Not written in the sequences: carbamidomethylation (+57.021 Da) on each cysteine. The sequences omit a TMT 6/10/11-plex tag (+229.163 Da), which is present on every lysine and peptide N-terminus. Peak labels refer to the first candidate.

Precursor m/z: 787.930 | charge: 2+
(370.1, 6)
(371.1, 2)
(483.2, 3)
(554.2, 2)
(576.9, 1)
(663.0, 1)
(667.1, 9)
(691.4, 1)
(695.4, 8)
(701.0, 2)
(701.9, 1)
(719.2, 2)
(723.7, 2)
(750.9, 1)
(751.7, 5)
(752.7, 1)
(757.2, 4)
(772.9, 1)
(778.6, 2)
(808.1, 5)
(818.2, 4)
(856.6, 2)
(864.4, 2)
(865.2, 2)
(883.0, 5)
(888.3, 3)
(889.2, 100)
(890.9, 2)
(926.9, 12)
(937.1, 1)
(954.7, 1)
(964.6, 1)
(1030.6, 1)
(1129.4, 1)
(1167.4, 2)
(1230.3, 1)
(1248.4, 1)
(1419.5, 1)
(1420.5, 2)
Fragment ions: 370.1 = y6-18(2+), 757.2 = y6, 818.2 = b5
Interpretation: DTSWVPISWVR
Conf.: good, 90%
Calculated mass: 1573.8456 Da
Intensity explained: 7%
Bond coverage: 1 of 10
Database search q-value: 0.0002
Protein: Membrane associated guanylate kinase-like protein (Mpp3, Q6XE40)
Protein's organism: Mus musculus
Neutral mass: 1573.845 Da
Order not shown by the fragments: D1-V5, P6-R11

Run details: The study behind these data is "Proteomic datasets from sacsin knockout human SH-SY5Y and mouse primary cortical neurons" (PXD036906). Material from Mus musculus was analysed. The digestion used trypsin. Tandem mass spectra were obtained by CID. MS2 resolution: low (0.5 m/z tolerance).